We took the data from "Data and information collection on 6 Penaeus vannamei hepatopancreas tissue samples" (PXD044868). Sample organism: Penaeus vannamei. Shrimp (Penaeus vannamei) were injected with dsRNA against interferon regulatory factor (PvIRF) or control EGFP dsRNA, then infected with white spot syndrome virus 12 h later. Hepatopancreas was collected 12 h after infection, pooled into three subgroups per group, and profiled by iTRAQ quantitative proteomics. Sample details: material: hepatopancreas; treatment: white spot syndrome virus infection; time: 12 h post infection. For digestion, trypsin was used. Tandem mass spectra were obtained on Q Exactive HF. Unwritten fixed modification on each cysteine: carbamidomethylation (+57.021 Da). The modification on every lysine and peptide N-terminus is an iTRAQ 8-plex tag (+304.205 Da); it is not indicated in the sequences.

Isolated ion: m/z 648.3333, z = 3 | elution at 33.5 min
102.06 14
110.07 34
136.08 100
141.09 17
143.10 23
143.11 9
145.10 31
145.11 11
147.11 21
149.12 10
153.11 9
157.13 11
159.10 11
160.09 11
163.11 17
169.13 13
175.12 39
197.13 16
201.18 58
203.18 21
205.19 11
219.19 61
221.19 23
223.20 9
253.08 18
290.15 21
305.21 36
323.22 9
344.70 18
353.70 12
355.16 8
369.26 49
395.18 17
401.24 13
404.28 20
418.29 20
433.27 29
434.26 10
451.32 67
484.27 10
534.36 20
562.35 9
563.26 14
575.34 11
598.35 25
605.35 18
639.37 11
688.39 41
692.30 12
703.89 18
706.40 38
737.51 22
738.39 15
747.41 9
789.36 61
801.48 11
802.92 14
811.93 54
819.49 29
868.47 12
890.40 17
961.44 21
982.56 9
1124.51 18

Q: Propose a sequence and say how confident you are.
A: QTATIYATPEQMER
Probability correct: 0.99

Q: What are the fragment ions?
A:
175.12,y1
563.26,y4
692.30,y5
789.36,y6
395.18,y6(2+)
890.40,y7
961.44,y8
1124.51,y9
433.27,b1
605.35,b3
706.40,b4
819.49,b5
982.56,b6
688.39,b4-18
801.48,b5-18
355.16,int PEQ
102.06,imm E
136.08,imm Y